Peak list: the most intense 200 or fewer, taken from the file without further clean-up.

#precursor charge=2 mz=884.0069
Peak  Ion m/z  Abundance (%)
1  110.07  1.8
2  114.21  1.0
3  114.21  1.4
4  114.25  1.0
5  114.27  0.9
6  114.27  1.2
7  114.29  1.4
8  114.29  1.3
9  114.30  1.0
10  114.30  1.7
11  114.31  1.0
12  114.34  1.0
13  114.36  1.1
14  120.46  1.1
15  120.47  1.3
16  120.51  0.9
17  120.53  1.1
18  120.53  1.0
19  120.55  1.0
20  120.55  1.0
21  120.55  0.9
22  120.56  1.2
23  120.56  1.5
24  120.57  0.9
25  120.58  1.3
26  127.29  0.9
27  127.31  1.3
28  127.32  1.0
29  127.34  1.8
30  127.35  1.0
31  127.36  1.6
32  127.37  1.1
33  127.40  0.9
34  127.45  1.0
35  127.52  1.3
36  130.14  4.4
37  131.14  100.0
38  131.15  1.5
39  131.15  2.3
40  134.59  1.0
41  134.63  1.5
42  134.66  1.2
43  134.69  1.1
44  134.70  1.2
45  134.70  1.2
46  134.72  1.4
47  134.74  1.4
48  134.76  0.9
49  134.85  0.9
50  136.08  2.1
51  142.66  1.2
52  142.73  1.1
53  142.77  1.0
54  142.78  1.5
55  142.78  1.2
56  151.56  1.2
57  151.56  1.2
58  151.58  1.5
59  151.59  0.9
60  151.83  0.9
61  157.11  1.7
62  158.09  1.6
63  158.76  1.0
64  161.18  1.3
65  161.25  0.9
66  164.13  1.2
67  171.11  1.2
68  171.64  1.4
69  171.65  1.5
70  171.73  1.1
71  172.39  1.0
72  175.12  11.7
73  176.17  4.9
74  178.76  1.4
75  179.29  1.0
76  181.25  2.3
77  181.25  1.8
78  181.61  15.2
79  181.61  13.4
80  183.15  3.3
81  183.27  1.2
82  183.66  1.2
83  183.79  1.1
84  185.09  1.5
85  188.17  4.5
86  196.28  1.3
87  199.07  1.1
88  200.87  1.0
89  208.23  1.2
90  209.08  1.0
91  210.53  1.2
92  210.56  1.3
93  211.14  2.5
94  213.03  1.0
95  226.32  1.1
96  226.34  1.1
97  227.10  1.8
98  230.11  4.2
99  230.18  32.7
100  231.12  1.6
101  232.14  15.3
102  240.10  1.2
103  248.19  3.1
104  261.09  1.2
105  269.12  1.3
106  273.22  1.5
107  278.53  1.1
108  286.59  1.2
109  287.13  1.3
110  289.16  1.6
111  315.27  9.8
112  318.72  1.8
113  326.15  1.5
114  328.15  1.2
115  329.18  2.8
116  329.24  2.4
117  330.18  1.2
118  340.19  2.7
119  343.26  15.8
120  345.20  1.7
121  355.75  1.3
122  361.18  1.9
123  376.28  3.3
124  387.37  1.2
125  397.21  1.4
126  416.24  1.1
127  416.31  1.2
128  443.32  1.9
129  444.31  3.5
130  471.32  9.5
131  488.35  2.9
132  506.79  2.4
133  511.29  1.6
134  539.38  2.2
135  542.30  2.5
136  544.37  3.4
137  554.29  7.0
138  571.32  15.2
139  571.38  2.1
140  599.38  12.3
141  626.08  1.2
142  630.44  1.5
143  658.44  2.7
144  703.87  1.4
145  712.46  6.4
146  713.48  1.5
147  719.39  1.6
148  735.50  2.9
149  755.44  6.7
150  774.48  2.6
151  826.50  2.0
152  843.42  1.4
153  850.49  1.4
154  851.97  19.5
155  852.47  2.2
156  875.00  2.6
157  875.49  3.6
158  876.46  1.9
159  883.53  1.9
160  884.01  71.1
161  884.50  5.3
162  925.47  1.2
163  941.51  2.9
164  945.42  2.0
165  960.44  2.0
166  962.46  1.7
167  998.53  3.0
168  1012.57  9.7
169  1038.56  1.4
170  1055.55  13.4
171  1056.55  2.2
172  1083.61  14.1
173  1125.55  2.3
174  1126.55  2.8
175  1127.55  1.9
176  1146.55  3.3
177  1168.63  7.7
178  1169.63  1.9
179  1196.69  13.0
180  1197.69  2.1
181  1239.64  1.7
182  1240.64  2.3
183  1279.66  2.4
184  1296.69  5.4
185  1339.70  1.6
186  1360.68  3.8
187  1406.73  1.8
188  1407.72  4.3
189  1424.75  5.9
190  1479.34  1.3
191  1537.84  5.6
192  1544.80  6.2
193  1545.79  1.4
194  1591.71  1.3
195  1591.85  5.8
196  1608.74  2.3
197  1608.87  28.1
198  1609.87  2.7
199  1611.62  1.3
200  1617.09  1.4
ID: [TMT6plex]-LQQLGGGEAIPLEGR (confident)
Theoretical neutral mass: 1765.9889 Da
Intensity explained: 54%
Bond coverage: 12 of 14
Protein: 4-hydroxy-3-methylbut-2-enyl diphosphate reductase (ispH, P62625)
Residues: 282-296
Protein's organism: Escherichia coli
Neutral mass: 1765.999 Da
Stretches of unproven order: G7-E8, P11-L12
Fragment annotation: 175.12 [y1] | 232.14 [y2] | 361.18 [y3] | 571.32 [y5] | 755.44 [y7] | 941.51 [y9] | 998.53 [y10] | 1055.55 [y11] | 1168.63 [y12] | 1296.69 [y13] | 1424.75 [y14] | 343.26 [b1] | 471.32 [b2] | 599.38 [b3] | 712.46 [b4] | 826.50 [b6] | 1012.57 [b8] | 1083.61 [b9] | 1196.69 [b10] | 157.11 [y1-H2O] | 158.09 [y1-NH3] | 554.29 [y5-NH3] | 1279.66 [y13-NH3] | 1406.73 [y14-H2O] | 1407.72 [y14-NH3] | 703.87 [y14-H2O^2+] | 315.27 [a1] | 443.32 [a2] | 571.38 [a3] | 875.00 [prec-H2O^2+] | 875.49 [prec-NH3^2+] | 884.01 [prec^2+] | 171.11 [int LG] | 183.15 [int IP-CO] | 211.14 [int IP] | 340.19 [int PLE] | 397.21 [int PLEG] | 130.14 [reporter] | 131.14 [reporter] | 131.15 [reporter] | 131.15 [reporter] | 884.50 [prec^2+ isotope] | 1056.55 [y11 isotope] | 1169.63 [y12 isotope] | 1197.69 [b10 isotope]

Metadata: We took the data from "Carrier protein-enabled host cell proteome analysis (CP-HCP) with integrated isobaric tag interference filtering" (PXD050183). The biological material was derived from Escherichia coli. Sample conditions: strain: DH5-alpha; material: cell lysate digest; medium: LB broth. The proteins underwent trypsin digestion. MS/MS on Orbitrap Fusion, fragmentation by HCD.